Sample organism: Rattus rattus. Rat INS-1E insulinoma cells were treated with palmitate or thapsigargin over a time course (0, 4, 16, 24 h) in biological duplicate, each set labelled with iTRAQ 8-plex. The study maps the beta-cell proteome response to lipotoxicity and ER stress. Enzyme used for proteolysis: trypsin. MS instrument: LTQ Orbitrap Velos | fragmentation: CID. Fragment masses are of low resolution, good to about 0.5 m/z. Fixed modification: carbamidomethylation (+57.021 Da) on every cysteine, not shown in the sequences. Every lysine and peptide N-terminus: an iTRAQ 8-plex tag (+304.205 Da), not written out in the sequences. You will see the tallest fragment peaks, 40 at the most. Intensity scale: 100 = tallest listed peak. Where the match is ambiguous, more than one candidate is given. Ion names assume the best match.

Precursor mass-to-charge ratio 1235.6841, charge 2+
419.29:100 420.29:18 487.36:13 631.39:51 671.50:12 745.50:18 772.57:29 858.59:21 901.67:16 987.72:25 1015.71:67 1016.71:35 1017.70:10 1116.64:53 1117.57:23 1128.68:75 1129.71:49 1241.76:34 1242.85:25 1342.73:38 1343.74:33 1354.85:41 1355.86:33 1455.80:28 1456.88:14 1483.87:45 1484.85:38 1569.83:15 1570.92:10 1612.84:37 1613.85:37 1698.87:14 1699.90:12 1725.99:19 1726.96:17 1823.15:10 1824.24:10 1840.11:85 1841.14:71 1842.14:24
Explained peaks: y5+ = 487.36; y7+ = 671.50; y8+ = 772.57; y9+ = 901.67; y10+ = 1015.71; y11+ = 1128.68; y12+ = 1241.76; y13+ = 1354.85; y14+ = 1483.87; y15+ = 1612.84; y16+ = 1725.99; y17+ = 1840.11; b1+ = 419.29; b3+ = 631.39; b4+ = 745.50; b5+ = 858.59; b6+ = 987.72; b7+ = 1116.64; b9+ = 1342.73; b10+ = 1455.80; b11+ = 1569.83; b12+ = 1698.87; b1+ iso1 = 420.29; y10+ iso1 = 1016.71; b7+ iso1 = 1117.57; y11+ iso1 = 1129.71; y12+ iso1 = 1242.85; b9+ iso1 = 1343.74; y13+ iso1 = 1355.86; b10+ iso1 = 1456.88; y14+ iso1 = 1484.85; b11+ iso1 = 1570.92; y15+ iso1 = 1613.85; b12+ iso1 = 1699.90; y16+ iso1 = 1726.96; y17+ iso1 = 1841.14
Top candidate: NPDNLEELLLNETALGALAR
Estimated probability: 0.90
Formula: C100[13C]7H180N29[15N]O36
Calculated monoisotopic mass: 2469.3382 Da
Error: +6.3 ppm
Cleavages seen: 13 of 19
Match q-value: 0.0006